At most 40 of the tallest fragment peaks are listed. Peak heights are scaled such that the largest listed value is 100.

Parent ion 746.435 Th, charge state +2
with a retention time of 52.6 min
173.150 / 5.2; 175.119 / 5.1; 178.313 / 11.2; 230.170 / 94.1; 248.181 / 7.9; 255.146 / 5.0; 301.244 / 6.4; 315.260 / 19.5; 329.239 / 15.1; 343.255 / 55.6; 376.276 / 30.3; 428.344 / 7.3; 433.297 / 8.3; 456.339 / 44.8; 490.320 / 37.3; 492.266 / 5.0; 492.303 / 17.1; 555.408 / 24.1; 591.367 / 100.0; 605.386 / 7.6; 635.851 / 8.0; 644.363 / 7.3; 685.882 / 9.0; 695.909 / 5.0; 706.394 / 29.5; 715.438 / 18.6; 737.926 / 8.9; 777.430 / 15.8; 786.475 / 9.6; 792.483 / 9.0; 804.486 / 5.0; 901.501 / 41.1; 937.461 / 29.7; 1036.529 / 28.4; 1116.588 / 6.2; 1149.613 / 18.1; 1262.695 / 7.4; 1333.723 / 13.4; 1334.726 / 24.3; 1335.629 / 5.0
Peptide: [TMT6plex]-LIVC[Carbamidomethyl]AN[Deamidated]TNK[TMT6plex] - secure
Modified residues: a TMT 6/10/11-plex tag on the N-terminus, carbamidomethylation on C4, deamidation on N6 and a TMT 6/10/11-plex tag on K9
Theoretical neutral mass: 1490.8532 Da
Matched intensity: 77%
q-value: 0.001
Neutral mass: 1490.855 Da
Fragment assignments: 591.367: y3; 230.170: tag ion; 343.255: b1; 456.339: b2; 901.501: b6; 490.320: y2; 376.276: y1; 937.461: y6; 706.394: y4; 1036.529: y7; 555.408: b3; 315.260: a1; 715.438: b4; 1149.613: y8; 777.430: y5; 786.475: b5; 737.926: precursor-NH3^2+; 428.344: a2; 1116.588: b8

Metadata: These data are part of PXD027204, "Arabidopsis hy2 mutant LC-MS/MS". Origin (species): Arabidopsis thaliana. Recorded for this sample: strain: Col-4; material: seedlings; genotype: wild type; medium: half-strength Murashige and Skoog, 1% sucrose, agar; fraction: 5. Digestion protease: trypsin. Run on Orbitrap Fusion Lumos, fragmented with HCD.